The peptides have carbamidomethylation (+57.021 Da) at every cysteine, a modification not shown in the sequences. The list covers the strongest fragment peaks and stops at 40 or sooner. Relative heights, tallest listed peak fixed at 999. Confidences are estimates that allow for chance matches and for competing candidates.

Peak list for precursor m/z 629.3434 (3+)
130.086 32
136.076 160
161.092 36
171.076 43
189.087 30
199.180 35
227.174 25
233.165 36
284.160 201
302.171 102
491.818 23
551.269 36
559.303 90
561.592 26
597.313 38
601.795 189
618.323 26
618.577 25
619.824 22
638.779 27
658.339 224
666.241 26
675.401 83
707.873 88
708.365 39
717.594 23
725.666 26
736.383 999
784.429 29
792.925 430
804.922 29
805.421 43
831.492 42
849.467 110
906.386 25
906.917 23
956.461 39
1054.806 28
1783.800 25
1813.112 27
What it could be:
* STLLGVLTQGELDNGRGR	highly likely, 90%
Mods: none
Molecular formula: C78H136N26O28
Calculated mass: 1885.0017 Da
Residues the ladder does not order: S1-T2, Q9-D13, N14-R18
Interpreted peaks: 559.30 [y5], 551.27 [y10²⁺], 601.80 [y11²⁺], 658.34 [y12²⁺], 707.87 [y13²⁺], 736.38 [y14²⁺], 792.93 [y15²⁺], 849.47 [y16²⁺], 189.09 [b2], 302.17 [b3], 956.46 [y9-NH3], 171.08 [b2-H2O], 284.16 [b3-H2O], 161.09 [a2], 199.18 [LL-CO internal], 227.17 [LL internal]

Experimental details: Sampled organism(s): Homo sapiens. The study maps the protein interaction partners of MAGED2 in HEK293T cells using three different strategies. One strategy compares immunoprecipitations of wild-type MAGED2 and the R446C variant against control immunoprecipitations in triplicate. Sample conditions: strain: HEK293T; material: cells. Proteins were cut into peptides with trypsin. Precursors were fragmented using HCD.